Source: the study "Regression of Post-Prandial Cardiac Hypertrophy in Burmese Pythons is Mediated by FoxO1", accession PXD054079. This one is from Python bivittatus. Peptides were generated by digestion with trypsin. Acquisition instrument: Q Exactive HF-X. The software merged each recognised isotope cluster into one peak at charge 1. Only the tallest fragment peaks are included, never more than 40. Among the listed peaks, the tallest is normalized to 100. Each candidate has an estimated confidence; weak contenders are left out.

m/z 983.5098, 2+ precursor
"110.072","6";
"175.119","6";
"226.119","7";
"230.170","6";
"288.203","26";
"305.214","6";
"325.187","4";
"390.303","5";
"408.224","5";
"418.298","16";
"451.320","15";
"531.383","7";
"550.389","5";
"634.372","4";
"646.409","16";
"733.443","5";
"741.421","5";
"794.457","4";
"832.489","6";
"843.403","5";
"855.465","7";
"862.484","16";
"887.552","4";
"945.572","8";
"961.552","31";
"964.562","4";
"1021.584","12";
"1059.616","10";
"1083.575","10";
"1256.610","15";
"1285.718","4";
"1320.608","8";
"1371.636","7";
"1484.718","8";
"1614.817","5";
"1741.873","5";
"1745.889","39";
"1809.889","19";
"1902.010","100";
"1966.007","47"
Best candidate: (tmtpro)-LIDWLNPEMM(ox)DLR
Conf.: 0.60
Next best: (tmtpro)-LIDWLNPEM(ox)MDLR (0.35)
The site of the modification is ambiguous.
Source protein: Leukocyte elastase inhibitor (LOC103051813, A0A9F5IG69)
Marked peaks (first sequence):
175.119,y1
288.203,y2
305.214,cleaved tag
325.187,internal LNP
390.303,a1
418.298,b1
531.383,b2
646.409,b3
832.489,b4
843.403,y7-CH4SO
945.572,b5
1059.616,b6
1256.610,y10-CH4SO
1285.718,b8
1320.608,y10
1371.636,y11-CH4SO
1484.718,y12-CH4SO
1614.817,b11-CH4SO
1966.007,p